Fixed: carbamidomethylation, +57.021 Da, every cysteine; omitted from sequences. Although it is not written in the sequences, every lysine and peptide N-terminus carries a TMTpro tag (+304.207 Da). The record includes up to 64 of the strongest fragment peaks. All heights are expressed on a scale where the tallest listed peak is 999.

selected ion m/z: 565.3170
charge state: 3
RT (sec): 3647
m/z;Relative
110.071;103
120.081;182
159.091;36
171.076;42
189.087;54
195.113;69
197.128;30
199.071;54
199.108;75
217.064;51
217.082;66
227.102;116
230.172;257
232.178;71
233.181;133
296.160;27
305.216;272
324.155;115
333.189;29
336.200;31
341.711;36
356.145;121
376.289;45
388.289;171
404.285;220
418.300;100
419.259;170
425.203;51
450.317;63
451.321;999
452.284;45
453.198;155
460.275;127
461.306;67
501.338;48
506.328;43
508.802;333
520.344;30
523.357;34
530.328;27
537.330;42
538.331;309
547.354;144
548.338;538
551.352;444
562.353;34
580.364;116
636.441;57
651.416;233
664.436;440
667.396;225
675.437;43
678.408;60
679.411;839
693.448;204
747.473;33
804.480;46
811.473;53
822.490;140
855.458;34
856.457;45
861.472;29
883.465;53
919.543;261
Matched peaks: 451.321 (y1), 580.364 (y2), 667.396 (y3), 883.465 (y5), 404.285 (b1), 551.352 (b2), 664.436 (b3), 811.473 (b4), 562.353 (y2-18), 747.473 (b4-64), 376.289 (a1), 523.357 (a2), 636.441 (a3), 120.081 (imm. F), 305.216 (whole tag)
Candidate: VFLM(ox)SESEK
Confidence: 99%
PTMs: oxidation on M4
Calculated mass: 1692.9254 Da
Precursor error: +2.3 ppm
Cleavages seen: 7 of 8
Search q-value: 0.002
Species: Homo sapiens
Neutral mass: 1692.929 Da
Order not fixed by the main ion series: S5-E6

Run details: In terms of species, the sample is from Homo sapiens. Recorded for this sample: material: cells. The digesting enzyme was trypsin. The data were collected using HCD fragmentation.